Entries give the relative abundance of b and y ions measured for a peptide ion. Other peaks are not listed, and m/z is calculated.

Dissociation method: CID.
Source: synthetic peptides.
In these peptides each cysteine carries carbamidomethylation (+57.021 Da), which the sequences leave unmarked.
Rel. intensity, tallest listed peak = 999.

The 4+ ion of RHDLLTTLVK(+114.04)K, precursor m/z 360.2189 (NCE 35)
-----
130.42 = 50 = y2+++
147.11 = 230 = y1
174.76 = 70 = b4+++
195.13 = 20 = y2++
201.14 = 140 = y4+++
205.10 = 709 = b3++
234.82 = 10 = y5+++
244.66 = 110 = y3++
246.14 = 20 = b6+++
261.64 = 999 = b4++
268.50 = 20 = y6+++
279.82 = 30 = b7+++
294.17 = 260 = b2
301.21 = 110 = y4++
306.20 = 60 = y7+++
318.18 = 789 = b5++
343.89 = 90 = y8+++
350.54 = 150 = b9+++
351.73 = 70 = y5++
368.71 = 390 = b6++
382.24 = 60 = y9+++
389.25 = 330 = y2
402.25 = 430 = y6++
409.19 = 819 = b3
419.23 = 699 = b7++
427.92 = 120 = y10+++
431.25 = 659 = b10+++
458.79 = 659 = y7++
475.77 = 300 = b8++
488.32 = 589 = y3
515.34 = 180 = y8++
522.28 = 629 = b4
525.31 = 80 = b9++
572.85 = 60 = y9++
601.40 = 190 = y4
635.36 = 270 = b5
641.38 = 40 = y10++
646.38 = 50 = b10++
702.45 = 150 = y5
736.41 = 60 = b6
803.50 = 70 = y6
837.46 = 20 = b7
-----

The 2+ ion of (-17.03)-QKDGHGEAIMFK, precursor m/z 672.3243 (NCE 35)
-----
240.13 = 70 = b2
294.18 = 270 = y2
355.16 = 659 = b3
368.16 = 20 = b7++
369.70 = 60 = y6++
398.21 = 30 = y7++
412.18 = 80 = b4
425.22 = 999 = y3
460.22 = 120 = b9++
466.74 = 110 = y8++
495.25 = 270 = y9++
525.74 = 320 = b10++
538.31 = 140 = y4
549.24 = 739 = b5
552.76 = 330 = y10++
599.27 = 430 = b11++
606.26 = 150 = b6
609.34 = 370 = y5
616.81 = 100 = y11++
735.31 = 310 = b7
738.39 = 150 = y6
795.41 = 909 = y7
806.34 = 150 = b8
919.43 = 599 = b9
932.47 = 220 = y8
989.49 = 250 = y9
1050.47 = 679 = b10
1104.51 = 80 = y10
1197.54 = 619 = b11
-----

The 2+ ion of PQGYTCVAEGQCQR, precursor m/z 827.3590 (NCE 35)
-----
283.14 = 60 = b3
303.18 = 20 = y2
446.20 = 130 = b4
463.21 = 150 = y3
547.25 = 60 = b5
591.27 = 90 = y4
604.76 = 10 = y10++
648.29 = 839 = y5
686.29 = 10 = y11++
707.28 = 70 = b6
714.80 = 50 = y12++
777.33 = 500 = y6
778.83 = 270 = y13++
806.35 = 130 = b7
848.37 = 999 = y7
877.39 = 100 = b8
947.44 = 310 = y8
1006.43 = 220 = b9
1063.45 = 20 = b10
1107.47 = 420 = y9
1191.51 = 70 = b11
1208.51 = 549 = y10
1351.54 = 20 = b12
1371.58 = 90 = y11
1428.60 = 569 = y12
1479.60 = 30 = b13
-----

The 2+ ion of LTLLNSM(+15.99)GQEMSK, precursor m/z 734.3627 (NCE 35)
-----
215.14 = 20 = b2
234.14 = 80 = y2
328.22 = 110 = b3
365.19 = 120 = y3
413.68 = 100 = y7++
441.31 = 120 = b4
494.23 = 200 = y4
514.21 = 60 = y9++
555.35 = 90 = b5
570.75 = 100 = y10++
622.29 = 40 = y5
627.30 = 579 = y11++
642.38 = 60 = b6
677.82 = 170 = y12++
679.31 = 350 = y6
789.42 = 50 = b7
826.34 = 190 = y7
846.44 = 20 = b8
913.38 = 509 = y8
974.50 = 70 = b9
1027.42 = 999 = y9
1103.54 = 80 = b10
1140.50 = 330 = y10
1234.58 = 130 = b11
1253.59 = 100 = y11
1321.61 = 80 = b12
-----

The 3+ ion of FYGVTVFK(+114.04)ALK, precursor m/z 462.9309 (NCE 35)
-----
147.11 = 60 = y1
260.20 = 90 = y2
287.19 = 20 = y4++
311.14 = 220 = b2
331.23 = 160 = y3
360.72 = 440 = y5++
368.16 = 40 = b3
410.26 = 70 = y6++
467.23 = 20 = b4
510.32 = 30 = y8++
528.78 = 10 = b8++
538.83 = 999 = y9++
564.30 = 20 = b9++
568.28 = 80 = b5
573.37 = 210 = y4
620.84 = 360 = b10++
667.34 = 110 = b6
720.44 = 330 = y5
814.41 = 20 = b7
819.51 = 40 = y6
920.56 = 40 = y7
-----

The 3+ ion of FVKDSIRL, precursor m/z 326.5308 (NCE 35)
-----
132.10 = 30 = y1
201.15 = 30 = y3++
244.66 = 40 = y4++
245.64 = 170 = b4++
247.14 = 110 = b2
288.20 = 350 = y2
289.15 = 260 = b5++
345.69 = 20 = b6++
366.22 = 959 = y6++
401.29 = 130 = y3
415.76 = 999 = y7++
423.75 = 170 = b7++
488.32 = 100 = y4
490.27 = 30 = b4
577.30 = 30 = b5
603.35 = 110 = y5
-----

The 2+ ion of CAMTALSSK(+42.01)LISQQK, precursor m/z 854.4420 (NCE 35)
-----
275.17 = 50 = y2
363.12 = 70 = b3
403.23 = 160 = y3
443.77 = 20 = y7++
464.16 = 50 = b4
487.29 = 10 = y8++
490.26 = 999 = y4
535.20 = 60 = b5
603.35 = 280 = y5
648.28 = 170 = b6
673.39 = 20 = y12++
716.43 = 200 = y6
717.36 = 100 = b13++
735.32 = 80 = b7
738.91 = 40 = y13++
774.43 = 10 = y14++
781.39 = 40 = b14++
822.35 = 360 = b8
886.54 = 160 = y7
973.57 = 250 = y8
992.45 = 110 = b9
1060.60 = 500 = y9
1105.54 = 240 = b10
1173.68 = 340 = y10
1218.62 = 719 = b11
1244.72 = 140 = y11
1305.65 = 280 = b12
1345.77 = 90 = y12
1433.71 = 110 = b13
1476.81 = 30 = y13
1561.77 = 110 = b14
-----

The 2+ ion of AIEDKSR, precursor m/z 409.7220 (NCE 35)
-----
175.12 = 78 = y1
185.13 = 244 = b2
253.14 = 22 = y4++
262.15 = 100 = y2
314.17 = 55 = b3
317.66 = 344 = y5++
322.67 = 22 = b6++
374.20 = 278 = y6++
390.25 = 233 = y3
429.20 = 67 = b4
505.27 = 322 = y4
557.29 = 22 = b5
634.32 = 999 = y5
644.33 = 33 = b6
-----

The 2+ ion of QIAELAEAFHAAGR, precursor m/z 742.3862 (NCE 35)
-----
232.14 = 60 = y2
242.15 = 40 = b2
303.18 = 130 = y3
313.19 = 40 = b3
365.19 = 10 = y7++
374.21 = 290 = y4
429.71 = 20 = y8++
442.23 = 120 = b4
465.23 = 60 = y9++
511.27 = 569 = y5
521.78 = 140 = y10++
555.31 = 90 = b5
586.30 = 90 = y11++
591.30 = 40 = b11++
621.81 = 410 = y12++
626.35 = 110 = b6
655.33 = 10 = b13++
658.34 = 569 = y6
678.36 = 90 = y13++
729.38 = 410 = y7
755.39 = 50 = b7
826.43 = 130 = b8
858.42 = 779 = y8
929.46 = 999 = y9
973.50 = 110 = b9
1042.54 = 450 = y10
1110.56 = 140 = b10
1171.59 = 200 = y11
1181.59 = 120 = b11
1242.62 = 380 = y12
1252.63 = 110 = b12
1309.65 = 60 = b13
-----

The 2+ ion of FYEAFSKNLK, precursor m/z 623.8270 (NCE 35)
-----
260.20 = 20 = y2
311.14 = 420 = b2
368.72 = 20 = y6++
374.24 = 140 = y3
404.24 = 40 = y7++
440.18 = 200 = b3
468.76 = 420 = y8++
502.33 = 100 = y4
511.22 = 150 = b4
550.29 = 490 = y9++
589.37 = 460 = y5
658.29 = 50 = b5
736.44 = 659 = y6
745.32 = 30 = b6
807.47 = 789 = y7
873.41 = 40 = b7
936.51 = 999 = y8
987.46 = 70 = b8
1099.58 = 50 = y9
1100.54 = 240 = b9
-----

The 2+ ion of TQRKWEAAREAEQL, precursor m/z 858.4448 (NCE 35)
-----
386.21 = 184 = b3
514.31 = 158 = b4
589.28 = 26 = y5
628.83 = 53 = b10++
665.84 = 53 = y11++
700.39 = 158 = b5
728.87 = 105 = b12++
743.89 = 289 = y12++
745.38 = 158 = y6
792.90 = 53 = b13++
807.92 = 105 = y13++
816.42 = 237 = y7
829.43 = 999 = b6
887.46 = 946 = y8
900.47 = 131 = b7
971.51 = 184 = b8
1016.50 = 421 = y9
1202.58 = 552 = y10
1256.65 = 105 = b10
1330.68 = 526 = y11
-----

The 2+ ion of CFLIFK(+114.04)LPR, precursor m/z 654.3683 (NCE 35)
-----
272.17 = 190 = y2
308.11 = 180 = b2
385.26 = 150 = y3
387.73 = 50 = y5++
421.19 = 659 = b3
444.28 = 10 = y6++
500.82 = 20 = y7++
518.79 = 50 = b7++
534.27 = 260 = b4
567.31 = 20 = b8++
574.35 = 30 = y8++
627.39 = 380 = y4
681.34 = 80 = b5
774.46 = 999 = y5
887.55 = 370 = y6
923.48 = 130 = b6
1000.63 = 170 = y7
1036.56 = 200 = b7
1133.62 = 20 = b8
-----